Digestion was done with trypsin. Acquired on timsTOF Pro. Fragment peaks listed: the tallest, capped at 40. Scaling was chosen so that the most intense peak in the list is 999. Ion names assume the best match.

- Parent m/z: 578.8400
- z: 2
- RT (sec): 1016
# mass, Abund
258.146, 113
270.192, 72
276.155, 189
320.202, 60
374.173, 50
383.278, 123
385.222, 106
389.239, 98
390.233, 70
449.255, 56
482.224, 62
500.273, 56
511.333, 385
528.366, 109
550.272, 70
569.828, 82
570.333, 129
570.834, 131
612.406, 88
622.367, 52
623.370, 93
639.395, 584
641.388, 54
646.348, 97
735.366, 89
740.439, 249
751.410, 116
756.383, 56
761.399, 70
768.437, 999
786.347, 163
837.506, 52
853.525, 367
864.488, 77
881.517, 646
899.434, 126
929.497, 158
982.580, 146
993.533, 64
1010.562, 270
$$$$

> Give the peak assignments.
768.437 b(6), 881.517 b(7), 639.395 b(5), 511.333 b(4), 853.525 a(7), 1010.562 b(8), 740.439 a(6), 276.155 y(2), 570.834 parent-NH3^2 iso1, 570.333 parent-NH3^2, 383.278 b(3), 751.410 b(6)-NH3, 258.146 y(2)-H2O, 389.239 y(3), 646.348 y(5), 569.828 parent-H2O^2, 864.488 b(7)-NH3, 270.192 b(2), 993.533 b(8)-NH3, 320.202 b(5)^2, 500.273 y(4)-H2O, 756.383 y(6)-H2O, 622.367 b(5)-NH3

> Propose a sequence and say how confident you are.
RLLQQEIEK - 0.99

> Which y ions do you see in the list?
y2, y3 and y5.

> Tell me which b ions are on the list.
b2, b3, b4, b5, b6, b7 and b8.

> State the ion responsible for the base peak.
The annotation at m/z 768.437 is b(6), which stands for the first 6 residues (RLLQQE), charge 1+.